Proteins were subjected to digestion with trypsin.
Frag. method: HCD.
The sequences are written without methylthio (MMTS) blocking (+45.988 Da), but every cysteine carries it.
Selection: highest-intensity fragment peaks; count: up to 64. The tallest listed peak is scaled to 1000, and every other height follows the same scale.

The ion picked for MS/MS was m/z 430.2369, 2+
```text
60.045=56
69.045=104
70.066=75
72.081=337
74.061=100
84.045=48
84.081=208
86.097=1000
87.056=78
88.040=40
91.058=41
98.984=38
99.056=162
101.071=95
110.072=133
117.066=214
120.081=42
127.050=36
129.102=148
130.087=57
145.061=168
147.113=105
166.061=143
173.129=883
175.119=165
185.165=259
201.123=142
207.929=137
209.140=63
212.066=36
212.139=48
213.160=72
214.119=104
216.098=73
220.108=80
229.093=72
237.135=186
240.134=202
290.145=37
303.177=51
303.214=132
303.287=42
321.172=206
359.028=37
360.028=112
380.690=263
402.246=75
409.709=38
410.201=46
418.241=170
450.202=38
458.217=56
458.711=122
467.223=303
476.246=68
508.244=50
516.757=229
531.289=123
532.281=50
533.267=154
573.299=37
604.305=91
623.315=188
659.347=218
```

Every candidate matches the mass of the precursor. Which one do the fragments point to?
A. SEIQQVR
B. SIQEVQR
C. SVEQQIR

SIQEVQR, candidate B. Count the b and y ions that match: 3 for A, 6 for B and 1 for C.

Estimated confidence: high, 99%
What each peak is:
  60.045 a1
  72.081 V immonium
  84.045 E-H2O immonium
  86.097 L/I immonium
  101.071 Q immonium
  173.129 a2
  175.119 y1
  201.123 b2
  303.177 y2
  321.172 y5-H2O++
  402.246 y3
  531.289 y4
  659.347 y5